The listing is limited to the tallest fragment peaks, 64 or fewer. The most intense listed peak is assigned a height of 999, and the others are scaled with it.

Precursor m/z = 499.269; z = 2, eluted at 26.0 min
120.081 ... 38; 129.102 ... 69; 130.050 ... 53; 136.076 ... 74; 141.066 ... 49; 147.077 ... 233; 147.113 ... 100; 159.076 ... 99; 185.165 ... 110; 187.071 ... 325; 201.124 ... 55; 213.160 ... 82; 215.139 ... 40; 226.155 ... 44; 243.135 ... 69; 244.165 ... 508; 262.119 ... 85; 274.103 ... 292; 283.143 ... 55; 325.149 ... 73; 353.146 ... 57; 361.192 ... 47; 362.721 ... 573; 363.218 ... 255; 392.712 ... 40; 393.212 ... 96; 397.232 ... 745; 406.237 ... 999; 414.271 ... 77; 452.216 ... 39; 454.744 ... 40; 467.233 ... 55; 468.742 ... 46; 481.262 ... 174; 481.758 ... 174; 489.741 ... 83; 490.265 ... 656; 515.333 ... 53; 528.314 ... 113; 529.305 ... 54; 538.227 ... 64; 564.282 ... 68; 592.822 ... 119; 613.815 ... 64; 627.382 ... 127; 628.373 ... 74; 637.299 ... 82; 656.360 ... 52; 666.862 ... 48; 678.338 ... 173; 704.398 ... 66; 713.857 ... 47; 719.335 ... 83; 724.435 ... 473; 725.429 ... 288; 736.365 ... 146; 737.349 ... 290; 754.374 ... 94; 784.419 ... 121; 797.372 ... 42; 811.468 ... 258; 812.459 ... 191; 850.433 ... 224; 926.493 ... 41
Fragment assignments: 147.113 = y1; 244.165 = y2; 414.271 = y4; 528.314 = y5; 627.382 = y6; 724.435 = y7; 362.721 = y7^2+; 811.468 = y8; 406.237 = y8^2+; 926.493 = y9; 187.071 = b2; 274.103 = b3; 754.374 = b8; 129.102 = y1-H2O; 226.155 = y2-H2O; 397.232 = y8-H2O^2+; 454.744 = y9-H2O^2+; 353.146 = b4-H2O; 452.216 = b5-H2O; 736.365 = b8-H2O; 737.349 = b8-NH3; 159.076 = a2; 490.265 = prec-H2O^2+
Top hit: ADSPVNGLPK (confidence 0.99)
PTMs: none
Chemical formula: C43H72N12O15
Theoretical neutral mass: 996.5240 Da
Bonds covered: 8 of 9
Stretches of unproven order: G7-L8

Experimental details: Sample details: run type: standard. Fragmentation | HCD. The sample consists of synthetic peptides.